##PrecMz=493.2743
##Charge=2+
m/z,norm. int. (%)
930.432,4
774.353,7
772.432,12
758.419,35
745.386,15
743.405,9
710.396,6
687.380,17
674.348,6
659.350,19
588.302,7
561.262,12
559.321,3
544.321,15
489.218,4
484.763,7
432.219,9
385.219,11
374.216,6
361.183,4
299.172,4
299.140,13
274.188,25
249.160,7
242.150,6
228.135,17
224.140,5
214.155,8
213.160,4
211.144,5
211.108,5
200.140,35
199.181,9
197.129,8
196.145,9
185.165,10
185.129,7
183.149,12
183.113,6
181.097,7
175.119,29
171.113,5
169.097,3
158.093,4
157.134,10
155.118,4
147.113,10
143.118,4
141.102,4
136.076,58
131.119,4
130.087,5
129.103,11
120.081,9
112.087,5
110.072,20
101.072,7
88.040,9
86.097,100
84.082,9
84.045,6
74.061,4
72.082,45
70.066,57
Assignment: NLAGAGLDVR
Est. probability: 98%
Modified residues: none | Molecular formula: C41H72N14O14 | Error: -1.2 ppm | Explained intensity: 42% | Bonds covered: 5 of 9 | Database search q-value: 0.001 | From protein: 2-(Hydroxymethyl)glutarate dehydrogenase (hgd, A0ABY3Z929) | Residues: 22-31 | Observed mass: 984.534 Da | Residues whose order the peaks leave open: N1-L2, G4-A5, G6-D8
Matched peaks:
ion	m/z
immonium V	72.08
immonium L/I	86.10
immonium D	88.04
immonium R-NH3	112.09
y1-NH3	158.09
y1	175.12
a2	200.14
b2-NH3	211.11
b2	228.14
int(LAG)	242.15
y2	274.19
b3	299.17
precursor-NH3++	484.76
y5	559.32
y7	687.38
y8	758.42

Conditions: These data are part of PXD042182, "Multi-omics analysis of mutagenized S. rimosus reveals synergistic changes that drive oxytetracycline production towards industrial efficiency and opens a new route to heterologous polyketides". The origin of the sample is Streptomyces rimosus subsp. rimosus. Experimental condition: material: cells. The proteins were cleaved with trypsin. The mass spectrometer was Q Exactive HF. Fragment m/z values are singly charged equivalents where a charge could be assigned, and as recorded otherwise.